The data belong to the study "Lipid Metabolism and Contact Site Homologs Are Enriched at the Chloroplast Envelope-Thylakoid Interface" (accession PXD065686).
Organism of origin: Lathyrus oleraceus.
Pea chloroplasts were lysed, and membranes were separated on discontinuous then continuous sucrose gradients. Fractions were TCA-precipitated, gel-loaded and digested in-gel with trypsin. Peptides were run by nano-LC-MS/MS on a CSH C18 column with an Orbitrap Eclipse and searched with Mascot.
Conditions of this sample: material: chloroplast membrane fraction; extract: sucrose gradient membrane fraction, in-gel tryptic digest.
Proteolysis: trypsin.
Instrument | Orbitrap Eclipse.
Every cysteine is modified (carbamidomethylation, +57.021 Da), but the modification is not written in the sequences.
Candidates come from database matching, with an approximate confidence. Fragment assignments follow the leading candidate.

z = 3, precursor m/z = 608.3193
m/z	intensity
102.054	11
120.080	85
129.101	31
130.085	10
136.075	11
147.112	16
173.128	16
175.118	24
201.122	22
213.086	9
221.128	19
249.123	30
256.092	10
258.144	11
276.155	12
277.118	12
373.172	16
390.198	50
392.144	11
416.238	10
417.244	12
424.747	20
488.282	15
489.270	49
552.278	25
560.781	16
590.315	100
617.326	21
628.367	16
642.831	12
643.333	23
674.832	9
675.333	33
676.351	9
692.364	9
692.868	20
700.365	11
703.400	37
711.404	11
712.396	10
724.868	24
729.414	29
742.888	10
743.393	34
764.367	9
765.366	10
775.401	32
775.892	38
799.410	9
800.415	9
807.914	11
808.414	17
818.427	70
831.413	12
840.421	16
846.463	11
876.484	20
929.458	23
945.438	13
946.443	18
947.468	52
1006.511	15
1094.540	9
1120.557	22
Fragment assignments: imm(E) 102.054 | imm(F) 120.080 | b2++ 129.101 | y1-NH3 130.085 | y1 147.112 | internal TV-CO 173.128 | internal TV 201.122 | internal TF-CO 221.128 | internal TF 249.123 | y2-H2O 258.144 | y2 276.155 | internal FE 277.118 | y3-NH3 373.172 | y3 390.198 | internal FED 392.144 | y4 489.270 | b9++ 560.781 | y5 590.315 | b10++ 617.326 | b5 628.367 | y6 703.400 | b6-H2O 711.404 | b6-NH3 712.396 | b6 729.414 | y7-H2O 800.415 | y7 818.427 | b7 876.484 | y8-H2O 929.458 | y8 947.468 | y9 1094.540 | b9 1120.557
Putative peptide: KKLEETFEDLTVNEK
Confidence: 99%
Mods: none | Chemical formula: C80H131N19O29 | Monoisotopic mass: 1821.9360 Da | Precursor mass error: +0.0 ppm | Bonds covered: 11 of 14 | Protein: Uncharacterized protein (KIW84_074098, A0A9D4VSV0) | Protein's organism: Pisum sativum | Measured neutral mass: 1821.936 Da | Residues the ladder does not order: L3-E5